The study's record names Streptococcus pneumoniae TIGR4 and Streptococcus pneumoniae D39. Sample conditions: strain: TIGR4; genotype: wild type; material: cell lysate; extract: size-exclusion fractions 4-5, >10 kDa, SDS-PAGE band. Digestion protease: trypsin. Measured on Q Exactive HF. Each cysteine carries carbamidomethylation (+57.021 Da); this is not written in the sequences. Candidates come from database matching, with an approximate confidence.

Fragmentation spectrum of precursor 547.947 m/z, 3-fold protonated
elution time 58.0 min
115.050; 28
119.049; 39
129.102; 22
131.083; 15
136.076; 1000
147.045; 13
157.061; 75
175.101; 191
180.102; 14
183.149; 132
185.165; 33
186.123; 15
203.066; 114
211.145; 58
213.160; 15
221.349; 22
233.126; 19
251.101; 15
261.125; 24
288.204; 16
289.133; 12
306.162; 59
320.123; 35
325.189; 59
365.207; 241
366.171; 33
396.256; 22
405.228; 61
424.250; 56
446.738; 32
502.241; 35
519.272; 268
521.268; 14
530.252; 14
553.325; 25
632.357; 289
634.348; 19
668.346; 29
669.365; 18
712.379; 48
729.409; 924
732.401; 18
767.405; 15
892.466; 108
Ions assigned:
y2 +IR: 288.204
y5 +GAH: 553.325
y6 +D: 668.346
y7 +V: 767.405
b2 +LV: 213.160
a2: 185.165
Putative peptide: LVLM[Oxidation]TDADVDGAHIR [90%]
Formula: C69H116N20O24S | Bonds covered: 5 of 14
Likely interfering peptide: SDYPLNVMR, charge 2, m/z 547.77; its peaks: b2 203.066, y2 306.162, y3 405.228, y4 519.272, y5 632.357, y6 729.409, y7 892.466